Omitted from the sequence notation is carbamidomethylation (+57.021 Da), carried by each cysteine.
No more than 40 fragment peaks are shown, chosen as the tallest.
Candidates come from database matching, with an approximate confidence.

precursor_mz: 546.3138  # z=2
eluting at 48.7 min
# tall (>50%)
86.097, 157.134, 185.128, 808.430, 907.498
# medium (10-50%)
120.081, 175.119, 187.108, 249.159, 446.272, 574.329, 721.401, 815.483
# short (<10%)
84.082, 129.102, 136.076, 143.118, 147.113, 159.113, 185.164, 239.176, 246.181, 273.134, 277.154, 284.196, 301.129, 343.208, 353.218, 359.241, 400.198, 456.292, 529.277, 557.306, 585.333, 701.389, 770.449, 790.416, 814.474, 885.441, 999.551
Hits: {"AIVSFQSALR": 0.99}
Molecular formula: C49H82N14O14
Theoretical neutral mass: 1090.6135 Da
Mass error: -0.4 ppm
Matched intensity: 82%
Bond coverage: 7 of 9
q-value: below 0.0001
Protein: Uncharacterized protein (SMACR_08610, A0A8S8ZIB3)
Order not fixed by the main ion series: A1-I2, A8-L9
Identified fragments:
| m/z | ion |
|---|---|
| 86.097 | imm L/I |
| 120.081 | imm F |
| 157.134 | a2 |
| 159.113 | int. VS-CO |
| 175.119 | y1 |
| 185.128 | b2 |
| 187.108 | int. VS |
| 284.196 | b3 |
| 353.218 | b4-H2O |
| 359.241 | y3 |
| 446.272 | y4 |
| 557.306 | y5-NH3 |
| 574.329 | y5 |
| 721.401 | y6 |
| 790.416 | y7-H2O |
| 808.430 | y7 |
| 907.498 | y8 |

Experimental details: The biological material was derived from Sordaria macrospora. Recorded for this sample: strain: R19027 (wild type); genotype: wild type; genome: PRJNA391581; material: mycelium; time: 7 days; medium: BMM liquid medium; method: trypsin digestion, pH 8. Digestion was done with trypsin.